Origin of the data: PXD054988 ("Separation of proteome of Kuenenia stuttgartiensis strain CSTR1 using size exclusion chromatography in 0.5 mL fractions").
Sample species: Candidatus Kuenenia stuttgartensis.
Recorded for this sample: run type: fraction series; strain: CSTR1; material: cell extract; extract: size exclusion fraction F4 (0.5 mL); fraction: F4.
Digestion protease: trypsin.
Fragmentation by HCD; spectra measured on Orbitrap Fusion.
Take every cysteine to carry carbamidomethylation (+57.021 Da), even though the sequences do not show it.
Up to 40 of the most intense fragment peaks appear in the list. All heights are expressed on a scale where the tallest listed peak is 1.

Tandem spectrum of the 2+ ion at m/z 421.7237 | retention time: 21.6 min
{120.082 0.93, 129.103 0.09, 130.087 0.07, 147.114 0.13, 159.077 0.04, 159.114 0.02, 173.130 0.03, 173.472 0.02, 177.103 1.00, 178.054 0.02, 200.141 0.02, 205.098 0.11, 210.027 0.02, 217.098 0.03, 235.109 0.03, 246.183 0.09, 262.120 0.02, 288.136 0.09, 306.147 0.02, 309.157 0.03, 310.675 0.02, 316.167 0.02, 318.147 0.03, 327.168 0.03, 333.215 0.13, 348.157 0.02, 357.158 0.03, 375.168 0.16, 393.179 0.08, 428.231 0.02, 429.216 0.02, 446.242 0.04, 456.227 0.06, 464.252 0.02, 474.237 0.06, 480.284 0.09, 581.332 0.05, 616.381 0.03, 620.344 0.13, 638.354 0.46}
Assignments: 147.114 -> y1 +K | 246.183 -> y2 +V | 333.215 -> y3 +S | 480.284 -> y4 +F | 581.332 -> y5 +T | 638.354 -> y6 +G | 205.098 -> b2 +GF | 262.120 -> b3 +G | 129.103 -> y1-H2O | 130.087 -> y1-NH3 | 620.344 -> y6-H2O | 310.675 -> y6-H2O²⁺ | 177.103 -> a2 | 159.077 -> internal-GT | 217.098 -> internal-FS-H2O | 235.109 -> internal-FS | 288.136 -> internal-FGT-H2O | 306.147 -> internal-FGT | 393.179 -> internal-GTFS | 120.082 -> immonium F
Best candidate: GFGTFSVK (confidence 0.99)
Modifications: none; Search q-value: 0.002; Source protein: DNA-binding protein HU-alpha (hup, Q1Q4Q2); Location: 46-53; Organism: Kuenenia stuttgartiensis; Specificity: one end was not made by the enzyme; Residues whose order the peaks leave open: G1-F2